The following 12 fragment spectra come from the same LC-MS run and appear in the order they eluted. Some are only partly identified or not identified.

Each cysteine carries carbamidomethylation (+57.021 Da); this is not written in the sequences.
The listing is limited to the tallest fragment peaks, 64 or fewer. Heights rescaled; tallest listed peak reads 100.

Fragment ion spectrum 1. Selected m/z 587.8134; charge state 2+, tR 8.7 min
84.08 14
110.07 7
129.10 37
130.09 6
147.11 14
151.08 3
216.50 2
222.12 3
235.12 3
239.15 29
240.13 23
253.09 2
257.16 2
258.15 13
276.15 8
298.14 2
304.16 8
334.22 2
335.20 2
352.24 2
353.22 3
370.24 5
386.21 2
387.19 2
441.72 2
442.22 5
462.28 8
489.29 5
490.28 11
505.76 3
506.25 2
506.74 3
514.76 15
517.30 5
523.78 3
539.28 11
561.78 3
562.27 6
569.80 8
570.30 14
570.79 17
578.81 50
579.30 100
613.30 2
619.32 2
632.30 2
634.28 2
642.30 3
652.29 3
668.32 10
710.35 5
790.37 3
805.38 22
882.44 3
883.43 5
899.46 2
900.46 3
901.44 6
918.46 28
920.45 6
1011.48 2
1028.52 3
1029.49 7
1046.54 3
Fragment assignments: 147.11 = y1, 276.15 = y2, 517.30 = y4, 668.32 = y5, 805.38 = y6, 918.46 = y7, 1046.54 = y8, 523.78 = y8 2+, 257.16 = b2, 370.24 = b3, 386.21 = b6 2+, 899.46 = b7, 1028.52 = b8, 514.76 = b8 2+, 129.10 = y1-H2O, 130.09 = y1-NH3, 258.15 = y2-H2O, 387.19 = y3-NH3, 900.46 = y7-H2O, 901.44 = y7-NH3, 239.15 = b2-H2O, 240.13 = b2-NH3, 352.24 = b3-H2O, 353.22 = b3-NH3, 489.29 = b4-H2O, 490.28 = b4-NH3, 882.44 = b7-NH3, 441.72 = b7-NH3 2+, 1011.48 = b8-NH3, 505.76 = b8-H2O 2+, 506.25 = b8-NH3 2+, 578.81 = p-H2O 2+, 579.30 = p-NH3 2+, 84.08 = immonium K-NH3, 110.07 = immonium H, 506.74 = b8-NH3 2+ M+1
First choice: QKLHELQEK with a sodium ion in place of a proton (+21.982 Da); the site is not settled (90%)
Organism: Homo sapiens

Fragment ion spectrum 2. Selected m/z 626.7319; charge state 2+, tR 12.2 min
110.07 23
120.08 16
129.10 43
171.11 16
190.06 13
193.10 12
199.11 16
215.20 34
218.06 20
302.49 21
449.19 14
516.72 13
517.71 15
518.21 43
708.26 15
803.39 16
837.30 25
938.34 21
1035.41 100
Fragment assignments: no assignments
First choice: no confident match

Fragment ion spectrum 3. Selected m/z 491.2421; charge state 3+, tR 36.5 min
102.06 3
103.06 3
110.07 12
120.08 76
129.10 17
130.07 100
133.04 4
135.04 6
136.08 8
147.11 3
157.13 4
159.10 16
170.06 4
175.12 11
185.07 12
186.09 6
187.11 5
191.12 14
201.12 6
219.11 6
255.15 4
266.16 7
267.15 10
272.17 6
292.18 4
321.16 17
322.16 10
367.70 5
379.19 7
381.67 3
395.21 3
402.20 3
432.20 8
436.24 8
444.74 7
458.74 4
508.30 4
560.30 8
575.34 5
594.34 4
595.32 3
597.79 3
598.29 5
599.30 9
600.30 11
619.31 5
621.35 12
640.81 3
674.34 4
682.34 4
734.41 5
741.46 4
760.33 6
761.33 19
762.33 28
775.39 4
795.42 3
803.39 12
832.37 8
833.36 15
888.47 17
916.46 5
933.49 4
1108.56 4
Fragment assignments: 175.12 = y1, 432.20 = b3, 560.30 = b4, 674.34 = b5, 803.39 = b6, 402.20 = b6 2+, 916.46 = b7, 321.16 = y2-NH3, 267.15 = a2, 775.39 = a6, 888.47 = a7, 102.06 = immonium E, 110.07 = immonium H, 120.08 = immonium F, 136.08 = immonium Y
First choice: FFHKNEIW[Dioxidation]YR (65%)

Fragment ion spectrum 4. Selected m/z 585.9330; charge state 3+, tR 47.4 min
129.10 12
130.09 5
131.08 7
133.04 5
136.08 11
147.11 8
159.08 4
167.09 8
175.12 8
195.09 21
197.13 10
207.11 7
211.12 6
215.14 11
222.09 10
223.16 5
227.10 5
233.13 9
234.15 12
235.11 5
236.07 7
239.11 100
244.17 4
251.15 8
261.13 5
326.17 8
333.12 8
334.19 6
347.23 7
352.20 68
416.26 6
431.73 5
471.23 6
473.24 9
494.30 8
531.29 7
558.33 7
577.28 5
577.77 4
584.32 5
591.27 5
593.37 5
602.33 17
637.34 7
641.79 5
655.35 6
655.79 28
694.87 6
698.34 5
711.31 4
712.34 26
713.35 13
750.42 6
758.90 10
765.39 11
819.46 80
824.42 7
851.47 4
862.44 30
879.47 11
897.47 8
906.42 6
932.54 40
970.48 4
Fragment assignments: 236.07 = y2, 333.12 = y3, 235.11 = b2, 471.23 = b4, 584.32 = b5, 591.27 = b10 2+, 655.79 = b11 2+, 712.34 = b12 2+, 207.11 = a2, 133.04 = immonium C(cam)
First choice: SFVHLEPM[Oxidation]SHELPCG (85%)
Theoretical neutral mass: 1754.7756 Da; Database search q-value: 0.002; Organism: Homo sapiens

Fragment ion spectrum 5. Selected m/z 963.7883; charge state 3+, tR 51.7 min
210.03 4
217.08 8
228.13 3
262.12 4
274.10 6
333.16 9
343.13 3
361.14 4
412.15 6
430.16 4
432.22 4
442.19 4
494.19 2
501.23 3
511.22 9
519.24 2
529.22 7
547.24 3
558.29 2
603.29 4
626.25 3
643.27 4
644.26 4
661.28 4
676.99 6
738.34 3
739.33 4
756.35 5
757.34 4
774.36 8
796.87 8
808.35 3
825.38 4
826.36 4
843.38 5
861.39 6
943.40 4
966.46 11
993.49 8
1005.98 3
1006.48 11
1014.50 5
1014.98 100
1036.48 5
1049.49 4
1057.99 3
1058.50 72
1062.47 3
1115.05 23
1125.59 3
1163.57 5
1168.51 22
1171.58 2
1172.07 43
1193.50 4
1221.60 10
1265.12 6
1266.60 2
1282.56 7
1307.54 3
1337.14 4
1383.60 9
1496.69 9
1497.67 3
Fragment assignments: 993.49 = y8, 603.29 = y10 2+, 796.87 = y13 2+, 966.46 = y16 2+, 1014.98 = y17 2+, 1058.50 = y18 2+, 1115.05 = y19 2+, 1172.07 = y20 2+, 1221.60 = y21 2+, 1265.12 = y22 2+, 1337.14 = y24 2+, 217.08 = b2, 274.10 = b3, 361.14 = b4, 547.24 = b6, 661.28 = b7, 774.36 = b8, 861.39 = b9, 1005.98 = y17-H2O 2+, 1006.48 = y17-NH3 2+, 1049.49 = y18-H2O 2+, 343.13 = b4-H2O, 430.16 = b5-H2O, 529.22 = b6-H2O, 643.27 = b7-H2O, 644.26 = b7-NH3, 756.35 = b8-H2O, 757.34 = b8-NH3, 843.38 = b9-H2O, 519.24 = a6, 228.13 = int(NL)
First choice: SEGSSVNLSPPLEQCVPDRGQ[Deamidated]QYQGR (30%); else SEGSSVNLSPPLEQCVPDRGQQYQ[Deamidated]GR (30%); else SEGSSVNLSPPLEQCVPDRGQQ[Deamidated]YQGR (25%)
The doubt is over which residue is modified.
Organism: Homo sapiens

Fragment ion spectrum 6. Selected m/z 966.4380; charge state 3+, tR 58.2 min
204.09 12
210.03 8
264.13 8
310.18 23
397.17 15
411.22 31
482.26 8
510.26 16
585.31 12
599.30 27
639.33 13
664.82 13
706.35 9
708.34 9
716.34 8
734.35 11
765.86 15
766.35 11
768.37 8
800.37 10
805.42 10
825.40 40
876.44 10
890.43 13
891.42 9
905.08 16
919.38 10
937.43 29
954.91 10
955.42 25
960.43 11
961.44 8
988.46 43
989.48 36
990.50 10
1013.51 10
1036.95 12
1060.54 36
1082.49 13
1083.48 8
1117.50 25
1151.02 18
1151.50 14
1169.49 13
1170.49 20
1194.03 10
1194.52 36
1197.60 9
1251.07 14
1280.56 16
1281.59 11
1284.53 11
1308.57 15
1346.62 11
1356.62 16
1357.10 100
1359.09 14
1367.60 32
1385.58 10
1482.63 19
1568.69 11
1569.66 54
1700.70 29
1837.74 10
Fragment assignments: no assignments
First choice: unassigned

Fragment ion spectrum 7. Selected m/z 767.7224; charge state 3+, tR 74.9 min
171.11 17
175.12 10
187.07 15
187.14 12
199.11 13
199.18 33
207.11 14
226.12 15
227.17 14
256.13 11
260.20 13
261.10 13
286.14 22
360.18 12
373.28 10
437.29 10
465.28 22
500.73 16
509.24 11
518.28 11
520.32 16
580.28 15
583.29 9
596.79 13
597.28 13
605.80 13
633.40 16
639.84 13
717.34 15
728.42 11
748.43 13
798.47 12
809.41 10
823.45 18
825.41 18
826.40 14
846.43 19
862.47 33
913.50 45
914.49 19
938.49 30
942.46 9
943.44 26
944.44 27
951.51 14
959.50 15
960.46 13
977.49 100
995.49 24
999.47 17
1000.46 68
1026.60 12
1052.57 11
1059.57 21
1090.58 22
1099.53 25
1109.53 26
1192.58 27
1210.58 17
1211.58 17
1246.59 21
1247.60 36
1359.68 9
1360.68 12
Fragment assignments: 260.20 = y2, 373.28 = y3, 187.14 = y3 2+, 520.32 = y4, 633.40 = y5, 748.43 = y6, 862.47 = y7, 977.49 = y8, 1090.58 = y9, 227.17 = b2, 465.28 = b4, 823.45 = b7, 995.49 = b9, 1109.53 = b10, 1210.58 = b11, 605.80 = b11 2+, 798.47 = y7-CH4SO, 913.50 = y8-CH4SO, 960.46 = y8-NH3, 1192.58 = b11-H2O, 596.79 = b11-H2O 2+, 597.28 = b11-NH3 2+, 199.18 = a2, 437.29 = a4, 1211.58 = b11 M+1
First choice: IITHPNFN[Deamidated]GNTLDNDIM[Oxidation]LIK with an M+1 precursor (90%)
Theoretical neutral mass: 2299.1518 Da; Organism: Sus scrofa

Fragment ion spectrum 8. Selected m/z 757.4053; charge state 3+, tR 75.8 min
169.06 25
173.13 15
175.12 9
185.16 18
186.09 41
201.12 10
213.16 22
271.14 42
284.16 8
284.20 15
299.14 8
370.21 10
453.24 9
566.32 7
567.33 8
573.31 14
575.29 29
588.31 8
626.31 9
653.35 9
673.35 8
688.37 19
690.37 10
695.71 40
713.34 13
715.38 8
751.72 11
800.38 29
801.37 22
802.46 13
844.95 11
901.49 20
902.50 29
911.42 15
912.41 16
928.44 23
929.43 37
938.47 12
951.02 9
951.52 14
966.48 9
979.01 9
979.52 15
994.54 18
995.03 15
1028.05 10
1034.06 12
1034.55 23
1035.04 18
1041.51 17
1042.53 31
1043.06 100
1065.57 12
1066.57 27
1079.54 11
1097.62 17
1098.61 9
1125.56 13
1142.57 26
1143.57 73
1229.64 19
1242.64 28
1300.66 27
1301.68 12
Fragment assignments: 844.95 = y14 2+, 901.49 = y15 2+, 951.02 = y16 2+, 994.54 = y17 2+, 1043.06 = y18 2+, 695.71 = y18 3+, 186.09 = b2, 1034.06 = y18-H2O 2+, 1034.55 = y18-NH3 2+, 169.06 = b2-NH3, 751.72 = p-NH3 3+, 284.16 = int(PSV), 951.52 = y16 2+ M+1
First choice: GQPSVLQVVNLPIVERPVCK with a calcium ion in place of two protons (+37.947 Da) (unlocalised) (40%)

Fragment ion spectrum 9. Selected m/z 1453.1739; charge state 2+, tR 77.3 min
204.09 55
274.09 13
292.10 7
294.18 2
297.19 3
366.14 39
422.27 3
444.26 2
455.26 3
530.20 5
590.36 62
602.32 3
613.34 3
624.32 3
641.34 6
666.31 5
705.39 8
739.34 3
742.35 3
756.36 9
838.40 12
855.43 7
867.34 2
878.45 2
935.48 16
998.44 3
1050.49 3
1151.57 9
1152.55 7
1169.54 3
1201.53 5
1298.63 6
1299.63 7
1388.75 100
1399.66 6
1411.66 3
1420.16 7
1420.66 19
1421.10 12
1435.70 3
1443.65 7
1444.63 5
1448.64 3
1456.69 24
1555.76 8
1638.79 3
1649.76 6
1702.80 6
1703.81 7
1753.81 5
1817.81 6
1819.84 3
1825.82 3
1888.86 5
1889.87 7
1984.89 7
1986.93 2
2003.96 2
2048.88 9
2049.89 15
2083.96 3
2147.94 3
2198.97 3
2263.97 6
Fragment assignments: 294.18 = y2, 422.27 = y3, 590.36 = y5, 705.39 = y6, 935.48 = y8, 1151.57 = y10, 1298.63 = y11, 1399.66 = y12, 1456.69 = y13, 1555.76 = y14, 1702.80 = y15, 1817.81 = y16, 1888.86 = y17, 2048.88 = y18, 2147.94 = y19, 455.26 = b4, 641.34 = b5, 756.36 = b6, 855.43 = b7, 1201.53 = b10, 1638.79 = y15-CH4SO, 1753.81 = y16-CH4SO, 1984.89 = y18-CH4SO, 2083.96 = y19-CH4SO, 2198.97 = y20-CH4SO, 624.32 = b5-NH3, 739.34 = b6-NH3, 838.40 = b7-NH3, 998.44 = b8-NH3, 613.34 = a5, 1420.16 = p-CH4SO 2+, 1443.65 = p-NH3 2+, 297.19 = int(PAK), 444.26 = int(PAKF), 530.20 = int(NNWD), 1299.63 = y11 M+1, 1420.66 = p-CH4SO 2+ M+1, 1703.81 = y15 M+1, 1889.87 = y17 M+1, 2049.89 = y18 M+1
First choice: LLNNWDVCADM[Oxidation]VGTFTDTEDPAKFK with an M+2 precursor (99%)
Theoretical neutral mass: 2902.3153 Da; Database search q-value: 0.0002; Organism: Homo sapiens

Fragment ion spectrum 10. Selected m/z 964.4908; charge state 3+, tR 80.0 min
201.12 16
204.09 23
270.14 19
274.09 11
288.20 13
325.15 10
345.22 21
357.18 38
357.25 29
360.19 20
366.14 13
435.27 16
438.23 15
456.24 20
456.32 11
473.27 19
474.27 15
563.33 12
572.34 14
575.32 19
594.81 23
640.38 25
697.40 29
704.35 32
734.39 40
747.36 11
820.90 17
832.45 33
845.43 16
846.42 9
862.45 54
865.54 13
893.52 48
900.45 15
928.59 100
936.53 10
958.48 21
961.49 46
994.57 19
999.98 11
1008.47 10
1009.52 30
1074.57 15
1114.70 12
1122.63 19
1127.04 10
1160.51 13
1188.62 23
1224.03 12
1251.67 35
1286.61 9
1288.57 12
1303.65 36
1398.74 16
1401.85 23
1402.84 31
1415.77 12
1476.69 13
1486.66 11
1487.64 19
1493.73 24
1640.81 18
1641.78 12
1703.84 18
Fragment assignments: 288.20 = y2, 345.22 = y3, 474.27 = y4, 575.32 = y5, 704.35 = y6, 832.45 = y7, 961.49 = y8, 1074.57 = y9, 1188.62 = y10, 594.81 = y10 2+, 1303.65 = y11, 1493.73 = y12, 747.36 = y12 2+, 1640.81 = y13, 820.90 = y13 2+, 999.98 = y16 2+, 640.38 = b5, 697.40 = b6, 893.52 = b8, 994.57 = b9, 1122.63 = b10, 1251.67 = b11, 1398.74 = b12, 1703.84 = b14, 1286.61 = y11-NH3, 1476.69 = y12-NH3, 900.45 = b15-H2O 2+, 958.48 = p-H2O 3+, 201.12 = int(VT), 357.18 = int(NLE)
First choice: LREQLGPVTQEFW[Trp->Kynurenin]DNLEKETEGLR (90%)
Theoretical neutral mass: 2890.4461 Da; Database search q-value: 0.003; Organism: Homo sapiens

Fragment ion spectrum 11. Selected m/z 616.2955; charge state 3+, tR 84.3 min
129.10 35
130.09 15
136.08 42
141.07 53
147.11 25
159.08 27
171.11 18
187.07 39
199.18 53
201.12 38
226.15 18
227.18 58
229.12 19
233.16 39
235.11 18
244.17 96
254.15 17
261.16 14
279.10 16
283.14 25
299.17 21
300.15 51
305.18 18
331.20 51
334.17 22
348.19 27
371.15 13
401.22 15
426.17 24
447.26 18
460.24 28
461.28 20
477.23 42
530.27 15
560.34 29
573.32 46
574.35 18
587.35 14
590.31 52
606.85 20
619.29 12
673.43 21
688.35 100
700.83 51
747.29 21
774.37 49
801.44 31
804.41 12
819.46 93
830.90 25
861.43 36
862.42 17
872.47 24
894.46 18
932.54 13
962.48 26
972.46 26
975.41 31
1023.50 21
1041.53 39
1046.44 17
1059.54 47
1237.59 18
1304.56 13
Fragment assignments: 147.11 = y1, 244.17 = y2, 331.20 = y3, 460.24 = y4, 573.32 = y5, 688.35 = y6, 801.44 = y7, 401.22 = y7 2+, 872.47 = y8, 1023.50 = y9, 1237.59 = y11, 619.29 = y11 2+, 700.83 = y12 2+, 774.37 = y13 2+, 830.90 = y14 2+, 187.07 = b2, 300.15 = b3, 975.41 = b8, 1046.44 = b9, 129.10 = y1-H2O, 130.09 = y1-NH3, 226.15 = y2-H2O, 159.08 = a2, 201.12 = int(DL-CO), 229.12 = int(DL), 233.16 = int(LF-CO), 261.16 = int(LF), 279.10 = int(YD), 426.17 = int(FYD), 136.08 = immonium Y
First choice: ADLFYDVEALDLESPK with a sodium ion in place of a proton (+21.982 Da) (unlocalised) (90%)
Organism: Homo sapiens

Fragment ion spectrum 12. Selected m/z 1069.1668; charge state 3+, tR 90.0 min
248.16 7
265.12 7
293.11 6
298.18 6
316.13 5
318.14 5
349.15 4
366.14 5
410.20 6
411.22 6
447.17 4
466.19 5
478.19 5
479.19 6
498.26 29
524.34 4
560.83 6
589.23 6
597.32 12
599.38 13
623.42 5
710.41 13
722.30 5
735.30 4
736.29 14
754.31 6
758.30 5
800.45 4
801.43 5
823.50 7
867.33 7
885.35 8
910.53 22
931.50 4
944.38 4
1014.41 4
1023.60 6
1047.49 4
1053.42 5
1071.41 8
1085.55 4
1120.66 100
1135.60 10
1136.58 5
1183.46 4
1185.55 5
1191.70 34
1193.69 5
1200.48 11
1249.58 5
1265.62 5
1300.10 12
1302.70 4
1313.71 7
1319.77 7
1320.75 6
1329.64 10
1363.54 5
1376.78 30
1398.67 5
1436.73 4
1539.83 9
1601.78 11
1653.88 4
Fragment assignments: 248.16 = y2, 411.22 = y3, 498.26 = y4, 597.32 = y5, 710.41 = y6, 823.50 = y7, 910.53 = y8, 1023.60 = y9, 1120.66 = y10, 560.83 = y10 2+, 1191.70 = y11, 1319.77 = y12, 1376.78 = y13, 1539.83 = y14, 1653.88 = y15, 293.11 = b2, 478.19 = b4, 754.31 = b6, 885.35 = b7, 1071.41 = b8, 1200.48 = b9, 1363.54 = b10, 589.23 = b5-H2O, 736.29 = b6-H2O, 867.33 = b7-H2O, 1053.42 = b8-H2O, 265.12 = a2, 298.18 = int(PLS), 316.13 = int(WE), 349.15 = int(YAN), 447.17 = int(MWE), 466.19 = int(YSTN), 479.19 = int(WEY), 524.34 = int(PLSLL), 623.42 = int(PLSLLV)
First choice: EYANQ[Deamidated]FMWEYSTNYGQAPLSLLVSYTK with an M+1 precursor (85%)
Theoretical neutral mass: 3203.4798 Da; Organism: Homo sapiens

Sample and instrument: The sample was sourced from Homo sapiens. The sample: material: depleted plasma; treatment: adalimumab; clinical group: axial spondyloarthritis, non-responder. Proteins were proteolysed with trypsin. Mass spectrometer used: Q Exactive HF.